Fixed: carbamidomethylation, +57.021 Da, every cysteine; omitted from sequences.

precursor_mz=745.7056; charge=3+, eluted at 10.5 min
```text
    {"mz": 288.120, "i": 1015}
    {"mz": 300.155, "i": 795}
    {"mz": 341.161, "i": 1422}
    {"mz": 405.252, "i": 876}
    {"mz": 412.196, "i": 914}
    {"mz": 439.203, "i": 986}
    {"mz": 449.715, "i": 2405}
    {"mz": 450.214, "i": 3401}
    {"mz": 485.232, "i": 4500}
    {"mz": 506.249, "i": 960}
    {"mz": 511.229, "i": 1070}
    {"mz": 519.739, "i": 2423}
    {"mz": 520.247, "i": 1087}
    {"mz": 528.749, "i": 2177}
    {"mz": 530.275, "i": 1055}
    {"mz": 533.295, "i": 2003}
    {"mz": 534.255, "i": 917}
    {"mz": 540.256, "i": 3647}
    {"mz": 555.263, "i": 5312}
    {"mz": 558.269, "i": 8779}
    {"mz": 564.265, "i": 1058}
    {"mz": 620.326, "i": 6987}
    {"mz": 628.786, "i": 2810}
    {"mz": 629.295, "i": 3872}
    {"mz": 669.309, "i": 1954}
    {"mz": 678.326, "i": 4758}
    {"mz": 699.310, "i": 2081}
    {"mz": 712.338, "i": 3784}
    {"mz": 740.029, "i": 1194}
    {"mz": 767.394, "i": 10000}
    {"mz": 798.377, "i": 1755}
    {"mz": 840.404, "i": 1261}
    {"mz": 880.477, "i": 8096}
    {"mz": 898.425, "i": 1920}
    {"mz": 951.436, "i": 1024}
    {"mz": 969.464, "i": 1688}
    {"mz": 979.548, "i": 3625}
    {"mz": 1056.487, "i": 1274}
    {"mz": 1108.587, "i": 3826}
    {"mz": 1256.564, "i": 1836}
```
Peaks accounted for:
| m/z | ion |
|---|---|
| 533.295 | y5 |
| 620.326 | y6 |
| 767.394 | y7 |
| 880.477 | y8 |
| 979.548 | y9 |
| 1108.587 | y10 |
| 558.269 | b5 |
| 712.338 | b7 |
| 898.425 | b8 |
| 449.715 | b8^2+ |
| 969.464 | b9 |
| 485.232 | b9^2+ |
| 1056.487 | b10 |
| 528.749 | b10^2+ |
| 564.265 | b11^2+ |
| 1256.564 | b12 |
| 628.786 | b12^2+ |
| 678.326 | b13^2+ |
| 540.256 | b5-H2O |
| 951.436 | b9-H2O |
| 519.739 | b10-H2O^2+ |
| 555.263 | b11-H2O^2+ |
| 669.309 | b13-H2O^2+ |
| 530.275 | a5 |
| 740.029 | precursor-NH3^3+ |
| 288.120 | int SAE |
| 300.155 | int AEV |
| 341.161 | int PGW |
| 412.196 | int PGWA |
Ranking:
#1 HYASVPGWASAEVIFSEGLSK | 0.99
Mods: none
Bonds covered: 11 of 20
Protein match: Extracellular solute-binding protein family 1 (Cthe_1020, A3DE73)
Position in protein: 402-422
Residues the ladder does not order: H1-V5, P6-G7, E17-K21

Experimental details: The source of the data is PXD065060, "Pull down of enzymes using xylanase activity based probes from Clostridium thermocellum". The sample analysed here came from Acetivibrio thermocellus DSM 2360. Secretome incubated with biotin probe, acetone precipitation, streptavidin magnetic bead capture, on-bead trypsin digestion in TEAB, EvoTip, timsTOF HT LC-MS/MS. The protease here was trypsin. Acquisition instrument: timsTOF HT.